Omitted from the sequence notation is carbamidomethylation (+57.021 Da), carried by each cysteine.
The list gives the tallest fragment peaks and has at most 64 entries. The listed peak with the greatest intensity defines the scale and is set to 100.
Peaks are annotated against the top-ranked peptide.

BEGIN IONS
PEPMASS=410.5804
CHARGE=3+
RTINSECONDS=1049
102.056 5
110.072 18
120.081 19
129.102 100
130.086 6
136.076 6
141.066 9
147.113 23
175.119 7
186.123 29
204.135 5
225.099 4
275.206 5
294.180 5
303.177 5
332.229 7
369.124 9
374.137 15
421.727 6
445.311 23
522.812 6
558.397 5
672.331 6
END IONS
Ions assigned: 147.11 = y1+; 275.21 = y2+; 332.23 = y3+; 445.31 = y4+; 558.40 = y5+; 522.81 = y9++; 186.12 = b2+; 672.33 = b6+; 129.10 = y1-H2O+; 130.09 = y1-NH3+; 374.14 = int PM(+15.99)E; 102.06 = immonium E
Putative peptide: GKPM(+15.99)ELIIGKK [99%]
Theoretical neutral mass: 1228.7213 Da
Explained intensity: 71%
Backbone bonds with an ion: 6 of 10
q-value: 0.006
Protein's organism: Homo sapiens
Order not fixed by the main ion series: G1-K2, P3-L6

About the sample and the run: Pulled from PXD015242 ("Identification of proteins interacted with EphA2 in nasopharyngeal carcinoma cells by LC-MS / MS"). Source species: Homo sapiens. Sample details: strain: 5-8F nasopharyngeal carcinoma cell line; material: cell lysate; health: nasopharyngeal carcinoma; extract: anti-EphA2 co-immunoprecipitate, SDS-PAGE in-gel tryptic digest. Digest: trypsin. Tandem mass spectra were obtained on Q Exactive by means of HCD fragmentation.